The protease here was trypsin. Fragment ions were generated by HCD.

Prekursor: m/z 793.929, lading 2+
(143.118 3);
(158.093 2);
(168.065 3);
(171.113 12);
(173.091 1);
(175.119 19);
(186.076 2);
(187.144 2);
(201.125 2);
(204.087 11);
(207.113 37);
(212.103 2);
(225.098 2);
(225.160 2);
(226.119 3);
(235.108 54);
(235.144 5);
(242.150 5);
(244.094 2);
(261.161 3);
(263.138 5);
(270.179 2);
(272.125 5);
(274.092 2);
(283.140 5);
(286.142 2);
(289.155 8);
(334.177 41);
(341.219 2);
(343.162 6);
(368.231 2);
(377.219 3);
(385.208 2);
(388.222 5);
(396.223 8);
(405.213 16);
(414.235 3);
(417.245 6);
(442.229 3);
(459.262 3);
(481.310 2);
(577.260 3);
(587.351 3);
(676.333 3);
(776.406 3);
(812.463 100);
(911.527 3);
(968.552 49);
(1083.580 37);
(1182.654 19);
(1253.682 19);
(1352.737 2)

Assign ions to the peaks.
175.119: y1 +R | 417.245: y3 +LE | 587.351: y5 +GI | 812.463: y7 +PQ | 911.527: y8 +V | 968.552: y9 +G | 1083.580: y10 +D | 1182.654: y11 +V | 1253.682: y12 +A | 235.108: b2 +AY | 334.177: b3 +V | 405.213: b4 +A | 676.333: b7 +VDG | 158.093: y1-NH3 | 207.113: a2 | 377.219: a4 | 143.118: int VA-CO | 171.113: int VA | 226.119: int PQ | 235.144: int YV-CO | 263.138: int YV | 270.179: int VAV | 272.125: int VDG | 283.140: int PQG | 286.142: int AVD | 343.162: int AVDG | 385.208: int VAVD | 396.223: int PQGI

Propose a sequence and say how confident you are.
AYVAVDGVPQGILER
Confidence in the match: confident
Runners-up: n/a

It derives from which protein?
Beta-galactosidase (GLB1, A0A3Q2ID54), residues 455 to 469.